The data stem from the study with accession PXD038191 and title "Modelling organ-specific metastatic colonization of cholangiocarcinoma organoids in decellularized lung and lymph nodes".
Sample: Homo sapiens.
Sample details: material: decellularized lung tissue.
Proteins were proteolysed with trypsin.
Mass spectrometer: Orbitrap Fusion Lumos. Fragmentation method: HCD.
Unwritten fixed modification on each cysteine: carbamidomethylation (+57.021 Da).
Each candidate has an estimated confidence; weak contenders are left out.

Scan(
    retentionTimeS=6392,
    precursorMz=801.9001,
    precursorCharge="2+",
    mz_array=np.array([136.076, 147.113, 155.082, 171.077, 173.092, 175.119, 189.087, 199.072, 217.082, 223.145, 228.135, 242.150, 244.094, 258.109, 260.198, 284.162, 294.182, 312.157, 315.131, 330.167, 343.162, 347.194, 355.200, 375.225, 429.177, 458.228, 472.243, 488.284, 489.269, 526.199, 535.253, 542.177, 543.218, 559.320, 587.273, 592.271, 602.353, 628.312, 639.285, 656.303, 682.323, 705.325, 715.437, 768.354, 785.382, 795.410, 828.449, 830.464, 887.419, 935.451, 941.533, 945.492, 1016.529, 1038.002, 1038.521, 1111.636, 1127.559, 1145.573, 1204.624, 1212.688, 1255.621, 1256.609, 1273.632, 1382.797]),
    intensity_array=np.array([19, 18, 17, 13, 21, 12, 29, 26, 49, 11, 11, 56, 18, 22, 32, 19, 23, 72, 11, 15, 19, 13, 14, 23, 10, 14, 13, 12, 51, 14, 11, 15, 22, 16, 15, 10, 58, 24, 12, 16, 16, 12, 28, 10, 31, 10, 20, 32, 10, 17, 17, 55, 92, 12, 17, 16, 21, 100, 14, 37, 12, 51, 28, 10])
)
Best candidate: DTLQEAN[Deamidated]DILNN[Deamidated]LK 0.98
Precursor error: +4.5 ppm | Intensity explained: 63% | Cleavages seen: 12 of 13 | Organism: Homo sapiens | Measured neutral mass: 1601.786 Da | Order taken from the database: D1-T2
Identified fragments: y1 147.113, a2 189.087, b2-18 199.072, b2 217.082, int. LN 228.135, int. LQ 242.150, int. QE 258.109, y2 260.198, b3-18 312.157, b3 330.167, int. LNN[Deamidated] 343.162, y3 375.225, b4 458.228, y4-17 472.243, y4 489.269, b5 587.273, y5 602.353, y11-18^2 628.312, y6 715.437, y7 830.464, y8 945.492, y9 1016.529, y10-18 1127.559, y10 1145.573, y11-18 1255.621, y11-17 1256.609, y11 1273.632